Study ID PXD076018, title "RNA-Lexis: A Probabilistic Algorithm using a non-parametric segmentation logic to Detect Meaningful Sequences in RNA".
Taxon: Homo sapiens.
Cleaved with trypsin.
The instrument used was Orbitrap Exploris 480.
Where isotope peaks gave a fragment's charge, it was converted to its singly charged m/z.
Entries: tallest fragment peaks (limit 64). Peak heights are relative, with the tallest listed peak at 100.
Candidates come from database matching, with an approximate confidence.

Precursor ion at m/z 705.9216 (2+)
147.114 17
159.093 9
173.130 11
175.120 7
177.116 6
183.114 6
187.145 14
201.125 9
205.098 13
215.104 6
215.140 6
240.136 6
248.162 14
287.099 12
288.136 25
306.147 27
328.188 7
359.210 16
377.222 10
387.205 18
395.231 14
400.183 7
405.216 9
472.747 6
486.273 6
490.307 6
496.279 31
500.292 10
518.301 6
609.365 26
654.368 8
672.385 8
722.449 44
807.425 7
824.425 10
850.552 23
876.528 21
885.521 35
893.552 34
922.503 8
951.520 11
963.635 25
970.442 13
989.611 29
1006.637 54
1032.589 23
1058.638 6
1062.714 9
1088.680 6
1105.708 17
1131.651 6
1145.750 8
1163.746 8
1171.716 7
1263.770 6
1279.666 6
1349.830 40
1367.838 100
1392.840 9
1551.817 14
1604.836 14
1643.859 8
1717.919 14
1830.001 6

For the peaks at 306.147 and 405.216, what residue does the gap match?
Between the peaks lies a gap of 99.069, matching valine (V), for which the residue mass is 99.068.

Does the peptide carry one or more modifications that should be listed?
Affirmative: carbamylation on K6.

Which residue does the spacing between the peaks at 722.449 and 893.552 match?
The residue mass of lysine (K) with carbamylation is 171.101, which matches the gap of 171.103.

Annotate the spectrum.
147.114 is y1; 248.162 is y2; 395.231 is y3; 496.279 is y4; 609.365 is y5; 722.449 is y6; 893.552 is y7; 1006.637 is y8; 1105.708 is y9; 1263.770 is y11; 205.098 is b2; 306.147 is b3; 405.216 is b4; 518.301 is b5; 377.222 is y3-H2O; 876.528 is y7-NH3; 989.611 is y8-NH3; 1088.680 is y9-NH3; 288.136 is b3-H2O; 387.205 is b4-H2O; 500.292 is b5-H2O; 490.307 is a5; 173.130 is internal TV-CO; 183.114 is internal TV-H2O; 187.145 is internal IT-CO; 201.125 is internal TV; 215.140 is internal IT

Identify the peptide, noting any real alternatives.
  FGTVLK[Carbamyl]IITFTK [0.90]